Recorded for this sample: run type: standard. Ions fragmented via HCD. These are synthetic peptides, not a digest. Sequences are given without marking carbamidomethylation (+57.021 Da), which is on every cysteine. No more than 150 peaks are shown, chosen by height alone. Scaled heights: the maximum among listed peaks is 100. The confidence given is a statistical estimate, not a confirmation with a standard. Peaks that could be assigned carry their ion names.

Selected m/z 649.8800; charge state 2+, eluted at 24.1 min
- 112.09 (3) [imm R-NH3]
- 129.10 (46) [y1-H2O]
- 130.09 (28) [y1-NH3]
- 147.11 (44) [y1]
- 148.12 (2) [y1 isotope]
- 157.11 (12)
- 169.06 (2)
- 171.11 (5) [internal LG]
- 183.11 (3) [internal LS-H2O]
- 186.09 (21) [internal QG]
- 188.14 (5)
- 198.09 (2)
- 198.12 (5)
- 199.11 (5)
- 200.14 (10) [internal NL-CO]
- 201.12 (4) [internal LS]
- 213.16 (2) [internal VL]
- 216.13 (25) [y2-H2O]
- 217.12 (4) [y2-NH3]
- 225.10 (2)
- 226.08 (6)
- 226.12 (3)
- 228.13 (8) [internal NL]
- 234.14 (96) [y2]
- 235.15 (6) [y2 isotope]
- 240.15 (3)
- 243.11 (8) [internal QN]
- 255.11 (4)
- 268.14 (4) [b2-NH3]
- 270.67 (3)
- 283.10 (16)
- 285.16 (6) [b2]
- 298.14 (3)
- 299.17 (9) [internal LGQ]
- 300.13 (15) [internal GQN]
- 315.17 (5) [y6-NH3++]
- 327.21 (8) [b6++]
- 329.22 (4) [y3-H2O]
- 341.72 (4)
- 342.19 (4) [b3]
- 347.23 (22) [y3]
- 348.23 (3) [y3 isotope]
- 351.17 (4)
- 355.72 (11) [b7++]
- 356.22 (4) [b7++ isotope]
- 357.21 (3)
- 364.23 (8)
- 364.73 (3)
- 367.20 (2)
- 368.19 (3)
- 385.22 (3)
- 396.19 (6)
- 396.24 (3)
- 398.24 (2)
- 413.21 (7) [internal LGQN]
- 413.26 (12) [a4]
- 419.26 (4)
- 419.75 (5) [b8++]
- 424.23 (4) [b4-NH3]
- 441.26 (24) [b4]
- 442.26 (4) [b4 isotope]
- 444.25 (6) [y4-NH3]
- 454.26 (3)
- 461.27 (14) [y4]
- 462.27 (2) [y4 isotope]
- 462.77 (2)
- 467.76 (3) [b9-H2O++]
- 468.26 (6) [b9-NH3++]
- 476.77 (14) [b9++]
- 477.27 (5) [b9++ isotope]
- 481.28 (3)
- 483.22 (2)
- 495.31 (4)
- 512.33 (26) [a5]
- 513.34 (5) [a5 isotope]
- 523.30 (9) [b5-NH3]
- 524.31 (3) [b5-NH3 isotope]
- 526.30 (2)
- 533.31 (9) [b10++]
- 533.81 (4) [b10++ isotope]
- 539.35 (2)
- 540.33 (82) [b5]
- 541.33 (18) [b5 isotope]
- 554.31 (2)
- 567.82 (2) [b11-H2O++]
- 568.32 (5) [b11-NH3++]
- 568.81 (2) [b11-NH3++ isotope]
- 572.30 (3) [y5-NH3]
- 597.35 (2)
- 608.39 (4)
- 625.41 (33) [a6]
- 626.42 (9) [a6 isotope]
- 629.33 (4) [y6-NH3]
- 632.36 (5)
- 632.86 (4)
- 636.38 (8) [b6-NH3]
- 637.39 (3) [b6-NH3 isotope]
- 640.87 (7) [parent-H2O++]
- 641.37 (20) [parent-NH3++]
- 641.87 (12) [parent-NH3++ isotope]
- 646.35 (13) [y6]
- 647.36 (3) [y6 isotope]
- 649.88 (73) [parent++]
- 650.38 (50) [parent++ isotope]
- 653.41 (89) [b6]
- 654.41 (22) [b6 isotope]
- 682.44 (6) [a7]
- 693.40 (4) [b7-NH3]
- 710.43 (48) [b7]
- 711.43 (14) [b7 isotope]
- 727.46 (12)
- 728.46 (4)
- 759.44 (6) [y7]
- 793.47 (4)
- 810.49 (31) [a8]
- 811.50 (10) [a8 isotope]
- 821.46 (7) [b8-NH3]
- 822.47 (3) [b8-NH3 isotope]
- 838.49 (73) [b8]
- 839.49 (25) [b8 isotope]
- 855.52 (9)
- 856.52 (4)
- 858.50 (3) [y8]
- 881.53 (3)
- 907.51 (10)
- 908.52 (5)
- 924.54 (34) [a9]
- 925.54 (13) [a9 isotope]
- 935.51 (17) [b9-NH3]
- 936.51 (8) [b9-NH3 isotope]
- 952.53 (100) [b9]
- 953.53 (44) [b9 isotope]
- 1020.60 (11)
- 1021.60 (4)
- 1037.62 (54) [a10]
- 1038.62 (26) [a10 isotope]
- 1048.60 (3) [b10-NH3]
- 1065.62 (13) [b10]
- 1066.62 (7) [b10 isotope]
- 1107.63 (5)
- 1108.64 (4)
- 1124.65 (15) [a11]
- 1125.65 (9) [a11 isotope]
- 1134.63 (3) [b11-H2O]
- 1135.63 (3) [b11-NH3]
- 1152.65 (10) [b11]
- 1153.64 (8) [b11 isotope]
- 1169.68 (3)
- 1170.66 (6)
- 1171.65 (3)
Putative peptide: RQGVVLGQNLSK (confidence 99%)
Mass error: -0.9 ppm | Backbone bonds with an ion: 10 of 11